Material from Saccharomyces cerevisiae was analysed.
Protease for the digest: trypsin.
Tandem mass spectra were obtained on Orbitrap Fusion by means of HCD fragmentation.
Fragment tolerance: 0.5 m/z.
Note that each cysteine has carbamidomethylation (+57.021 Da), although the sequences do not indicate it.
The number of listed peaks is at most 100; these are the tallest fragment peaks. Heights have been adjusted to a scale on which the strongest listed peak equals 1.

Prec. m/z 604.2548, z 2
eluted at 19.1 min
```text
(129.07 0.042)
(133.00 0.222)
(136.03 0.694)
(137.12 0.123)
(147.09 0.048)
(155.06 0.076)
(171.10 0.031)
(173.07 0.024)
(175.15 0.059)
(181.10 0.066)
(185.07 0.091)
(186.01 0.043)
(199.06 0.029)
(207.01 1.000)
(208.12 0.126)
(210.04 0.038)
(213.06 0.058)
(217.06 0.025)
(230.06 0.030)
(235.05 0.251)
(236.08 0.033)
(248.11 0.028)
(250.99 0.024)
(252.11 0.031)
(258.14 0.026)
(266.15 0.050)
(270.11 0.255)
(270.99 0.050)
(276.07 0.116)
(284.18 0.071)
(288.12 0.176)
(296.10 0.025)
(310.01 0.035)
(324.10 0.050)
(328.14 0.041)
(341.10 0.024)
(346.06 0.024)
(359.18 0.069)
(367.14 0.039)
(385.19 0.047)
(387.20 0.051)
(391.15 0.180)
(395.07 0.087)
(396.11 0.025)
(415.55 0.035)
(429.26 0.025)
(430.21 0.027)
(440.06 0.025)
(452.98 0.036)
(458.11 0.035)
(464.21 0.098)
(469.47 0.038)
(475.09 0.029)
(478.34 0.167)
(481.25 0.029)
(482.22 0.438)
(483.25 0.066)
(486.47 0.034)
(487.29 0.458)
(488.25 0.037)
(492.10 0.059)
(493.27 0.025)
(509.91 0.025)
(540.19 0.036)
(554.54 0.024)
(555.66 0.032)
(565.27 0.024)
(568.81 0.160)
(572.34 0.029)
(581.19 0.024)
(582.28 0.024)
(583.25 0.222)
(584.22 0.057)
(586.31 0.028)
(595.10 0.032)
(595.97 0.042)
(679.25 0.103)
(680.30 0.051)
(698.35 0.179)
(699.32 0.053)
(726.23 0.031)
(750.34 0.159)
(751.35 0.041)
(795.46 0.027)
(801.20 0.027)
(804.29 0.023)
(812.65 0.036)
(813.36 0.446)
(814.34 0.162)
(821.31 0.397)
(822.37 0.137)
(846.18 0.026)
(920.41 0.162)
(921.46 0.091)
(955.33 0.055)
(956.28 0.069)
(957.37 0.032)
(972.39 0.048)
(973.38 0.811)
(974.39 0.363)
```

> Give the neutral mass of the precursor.
Computed: 1206.495 Da. Method: (m/z − 1.00728) × 2.

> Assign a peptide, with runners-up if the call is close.
AYCDDTPTEK(+8.01)
Reliability: 0.99

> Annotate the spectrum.
155.06: y1
284.18: y2
385.19: y3
482.22: y4
583.25: y5
698.35: y6
813.36: y7
973.38: y8
487.29: y8²⁺
568.81: y9²⁺
235.05: b2
395.07: b3
726.23: b6
266.15: y2-H2O
464.21: y4-H2O
565.27: y5-H2O
955.33: y8-H2O
478.34: y8-H2O²⁺
217.06: b2-H2O
492.10: b4-H2O
207.01: a2
136.03: imm. Y
396.11: b3 isotope
483.25: y4 isotope
493.27: b4-H2O isotope
584.22: y5 isotope
699.32: y6 isotope
814.34: y7 isotope
974.39: y8 isotope

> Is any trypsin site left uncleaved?
No, none.